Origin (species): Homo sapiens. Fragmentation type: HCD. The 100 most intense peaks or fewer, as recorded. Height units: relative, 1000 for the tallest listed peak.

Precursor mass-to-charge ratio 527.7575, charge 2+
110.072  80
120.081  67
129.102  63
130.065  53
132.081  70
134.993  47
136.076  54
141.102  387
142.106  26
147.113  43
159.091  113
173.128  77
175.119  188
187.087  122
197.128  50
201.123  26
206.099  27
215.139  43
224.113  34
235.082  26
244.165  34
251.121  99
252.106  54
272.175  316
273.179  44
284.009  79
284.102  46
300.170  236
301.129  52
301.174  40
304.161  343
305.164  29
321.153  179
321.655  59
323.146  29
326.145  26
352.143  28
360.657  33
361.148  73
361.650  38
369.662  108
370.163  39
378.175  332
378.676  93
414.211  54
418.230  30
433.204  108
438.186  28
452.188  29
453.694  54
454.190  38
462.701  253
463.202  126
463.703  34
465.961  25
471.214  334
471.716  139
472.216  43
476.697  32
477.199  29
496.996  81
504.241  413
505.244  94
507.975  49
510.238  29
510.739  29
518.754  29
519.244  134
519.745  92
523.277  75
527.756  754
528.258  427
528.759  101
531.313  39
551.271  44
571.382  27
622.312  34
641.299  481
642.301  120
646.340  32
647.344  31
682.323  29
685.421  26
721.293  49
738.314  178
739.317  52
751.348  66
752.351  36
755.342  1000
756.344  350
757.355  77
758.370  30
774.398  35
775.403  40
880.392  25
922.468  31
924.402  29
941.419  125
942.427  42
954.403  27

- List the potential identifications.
  LWNHAEER (0.99)

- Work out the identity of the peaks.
  175.119 = y1 | 304.161 = y2 | 433.204 = y3 | 504.241 = y4 | 641.299 = y5 | 321.153 = y5²⁺ | 755.342 = y6 | 378.175 = y6²⁺ | 941.419 = y7 | 471.214 = y7²⁺ | 300.170 = b2 | 414.211 = b3 | 551.271 = b4 | 622.312 = b5 | 751.348 = b6 | 880.392 = b7 | 738.314 = y6-NH3 | 369.662 = y6-NH3²⁺ | 924.402 = y7-NH3 | 462.701 = y7-NH3²⁺ | 272.175 = a2 | 523.277 = a4 | 518.754 = prec-H2O²⁺ | 519.244 = prec-NH3²⁺ | 527.756 = prec²⁺ | 301.129 = internal WN | 323.146 = internal NHA | 438.186 = internal WNH | 452.188 = internal NHAE | 110.072 = imm H | 159.091 = imm W | 273.179 = a2 isotope | 301.174 = b2 isotope | 305.164 = y2 isotope | 321.655 = y5²⁺ isotope | 370.163 = y6-NH3²⁺ isotope | 378.676 = y6²⁺ isotope | 463.202 = y7-NH3²⁺ isotope | 463.703 = y7-NH3²⁺ 2nd isotope | 471.716 = y7²⁺ isotope | 472.216 = y7²⁺ 2nd isotope | 505.244 = y4 isotope | 519.745 = prec-NH3²⁺ isotope | 528.258 = prec²⁺ isotope | 528.759 = prec²⁺ 2nd isotope | 642.301 = y5 isotope | 739.317 = y6-NH3 isotope | 752.351 = b6 isotope | 756.344 = y6 isotope | 942.427 = y7 isotope

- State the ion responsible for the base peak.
  That peak, m/z 755.342, is y6: the last 6 residues (NHAEER), charge 1+.